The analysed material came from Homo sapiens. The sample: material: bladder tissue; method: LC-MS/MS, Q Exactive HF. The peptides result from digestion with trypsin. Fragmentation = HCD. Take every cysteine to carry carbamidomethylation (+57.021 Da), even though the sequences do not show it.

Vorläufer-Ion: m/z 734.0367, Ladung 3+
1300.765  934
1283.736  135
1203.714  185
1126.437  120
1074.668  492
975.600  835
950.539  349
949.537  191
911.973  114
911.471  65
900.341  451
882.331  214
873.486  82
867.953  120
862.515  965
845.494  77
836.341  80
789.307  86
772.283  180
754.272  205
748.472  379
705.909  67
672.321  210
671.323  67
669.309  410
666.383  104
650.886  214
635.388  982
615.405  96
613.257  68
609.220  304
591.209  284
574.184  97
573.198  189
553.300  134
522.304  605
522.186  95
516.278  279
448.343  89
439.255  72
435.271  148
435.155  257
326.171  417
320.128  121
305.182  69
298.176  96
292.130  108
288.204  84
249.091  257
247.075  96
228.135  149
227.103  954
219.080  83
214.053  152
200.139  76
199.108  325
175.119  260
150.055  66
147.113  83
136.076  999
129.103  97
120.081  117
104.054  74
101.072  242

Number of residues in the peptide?
Peptide length = 19 residues.

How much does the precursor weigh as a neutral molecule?
Neutral mass: 2199.088 Da; formula: (m/z − 1.00728) × 3.

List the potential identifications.
- TM[Oxidation]ADSSYQPEVLNILSFLR: confident

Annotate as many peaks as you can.
101.072 imm(Q) | 104.054 imm(M) | 120.081 imm(F) | 136.076 imm(Y) | 175.119 y1 | 199.108 internal PE-CO | 200.139 internal LN-CO | 219.080 internal M[Oxidation]A | 227.103 internal PE | 228.135 internal LN | 249.091 b2 | 288.204 y2 | 292.130 a3 | 320.128 b3 | 326.171 internal PEV | 435.155 b4 | 435.271 y3 | 439.255 internal PEVL | 522.186 b5 | 522.304 y4 | 553.300 internal PEVLN | 591.209 b6-H2O | 609.220 b6 | 635.388 y5 | 650.886 y11++ | 666.383 internal PEVLNI | 705.909 y12-H2O++ | 748.472 y6 | 754.272 b7-H2O | 772.283 b7 | 836.341 b8-CH4SO | 845.494 y7-NH3 | 862.515 y7 | 882.331 b8-H2O | 900.341 b8 | 975.600 y8 | 1074.668 y9 | 1126.437 b10 | 1203.714 y10 | 1283.736 y11-NH3 | 1300.765 y11

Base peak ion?
Peak at m/z 136.076, assigned imm(Y): the immonium ion of tyrosine.